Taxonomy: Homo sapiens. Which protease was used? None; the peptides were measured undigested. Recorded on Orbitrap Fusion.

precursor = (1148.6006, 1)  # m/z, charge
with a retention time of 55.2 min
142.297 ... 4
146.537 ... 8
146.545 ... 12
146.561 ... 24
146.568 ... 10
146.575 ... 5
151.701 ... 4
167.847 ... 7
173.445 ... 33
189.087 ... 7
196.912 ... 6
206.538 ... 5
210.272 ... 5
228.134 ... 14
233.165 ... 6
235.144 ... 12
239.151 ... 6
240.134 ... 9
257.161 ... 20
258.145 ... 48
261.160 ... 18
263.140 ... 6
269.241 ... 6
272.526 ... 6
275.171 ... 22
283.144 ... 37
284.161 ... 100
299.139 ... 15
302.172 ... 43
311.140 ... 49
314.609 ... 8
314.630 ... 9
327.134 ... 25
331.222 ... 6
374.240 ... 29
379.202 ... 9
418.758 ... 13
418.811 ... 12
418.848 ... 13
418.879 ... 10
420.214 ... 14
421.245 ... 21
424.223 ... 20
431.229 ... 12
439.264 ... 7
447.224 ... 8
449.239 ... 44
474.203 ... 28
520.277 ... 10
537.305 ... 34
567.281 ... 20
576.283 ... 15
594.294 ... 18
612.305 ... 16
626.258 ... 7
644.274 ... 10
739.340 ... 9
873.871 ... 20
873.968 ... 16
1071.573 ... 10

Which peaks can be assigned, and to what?
275.171 → y2 +QK
374.240 → y3 +V
537.305 → y4 +Y
189.087 → b2 +ST
302.172 → b3 +I
449.239 → b4 +F
612.305 → b5 +Y
257.161 → y2-H2O
520.277 → y4-NH3
431.229 → b4-H2O
594.294 → b5-H2O
421.245 → a4
424.223 → int. IFY
474.203 → int. FYY

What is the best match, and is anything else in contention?
1) STIFYYVQK, very high

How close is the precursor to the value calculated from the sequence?
With a calculated m/z of 1148.5986, the error comes to +1.7 ppm.

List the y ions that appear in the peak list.
y2, y3 and y4.

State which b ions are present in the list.
b2, b3, b4 and b5.